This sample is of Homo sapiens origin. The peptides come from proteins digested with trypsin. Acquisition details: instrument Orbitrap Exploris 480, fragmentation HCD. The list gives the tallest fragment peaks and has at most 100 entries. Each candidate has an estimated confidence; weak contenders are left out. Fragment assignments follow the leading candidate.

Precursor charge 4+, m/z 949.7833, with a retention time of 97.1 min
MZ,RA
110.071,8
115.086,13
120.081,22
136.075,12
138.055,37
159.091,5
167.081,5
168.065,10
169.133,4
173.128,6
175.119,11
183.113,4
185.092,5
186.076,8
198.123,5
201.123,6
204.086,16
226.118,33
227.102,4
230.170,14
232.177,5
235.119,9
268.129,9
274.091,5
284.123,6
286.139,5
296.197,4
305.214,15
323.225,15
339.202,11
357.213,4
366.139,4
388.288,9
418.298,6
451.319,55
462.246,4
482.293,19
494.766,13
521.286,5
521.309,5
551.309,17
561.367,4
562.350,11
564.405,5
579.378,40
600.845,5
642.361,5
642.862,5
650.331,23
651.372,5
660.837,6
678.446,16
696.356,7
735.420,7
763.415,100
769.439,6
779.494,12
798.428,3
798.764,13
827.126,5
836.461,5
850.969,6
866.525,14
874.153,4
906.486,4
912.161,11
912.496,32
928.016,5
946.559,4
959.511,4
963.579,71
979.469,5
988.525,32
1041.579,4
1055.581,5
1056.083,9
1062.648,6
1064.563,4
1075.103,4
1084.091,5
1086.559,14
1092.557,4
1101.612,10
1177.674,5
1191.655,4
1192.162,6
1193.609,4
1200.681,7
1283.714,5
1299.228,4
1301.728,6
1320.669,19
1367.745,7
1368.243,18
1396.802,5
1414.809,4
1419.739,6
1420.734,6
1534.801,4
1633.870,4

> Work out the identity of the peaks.
451.319: y1 +K(tmtpro), 579.378: y2 +Q, 678.446: y3 +V, 779.494: y4 +T, 866.525: y5 +S, 963.579: y6 +P, 482.293: y6^2+, 1062.648: y7 +V, 1177.674: y8 +D, 1191.655: y19^2+, 521.286: b2 +(tmtpro)-TD, 650.331: b3 +E, 763.415: b4 +L, 988.525: b6 +PQ, 1101.612: b7 +L, 1200.681: b8 +V, 1301.728: b9 +T, 1414.809: b10 +L, 1055.581: b16^2+, 1084.091: b17^2+ +G, 798.428: b19^3+ +PE, 1367.745: b22^2+ +ILD, 912.161: b22^3+, 561.367: y2-18, 562.350: y2-17, 946.559: y6-17, 1283.714: b9-18, 1396.802: b10-18, 735.420: a4, 167.081: int. PS-18, 173.128: int. VT-28, 183.113: int. VT-18, 185.092: int. PS, 198.123: int. PQ-28, 201.123: int. VT, 226.118: int. PQ, 227.102: int. PE, 235.119: int. PH, 268.129: int. PST-18, 284.123: int. GPE, 286.139: int. PST, 339.202: int. LPQ, 462.246: int. HPNL, 696.356: int. PHPNLH, 110.071: H immonium, 305.214: whole tag, 912.496: b22^3+ isotope, 1056.083: b16^2+ isotope, 1192.162: y19^2+ isotope, 1368.243: b22^2+ isotope

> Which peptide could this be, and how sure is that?
#1 (tmtpro)-TDELPQLVTLPHPNLHGPEILDVPSTVQK(tmtpro) (confidence 99%)

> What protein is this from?
Fibronectin (FN1, P02751), residues 2082 to 2110.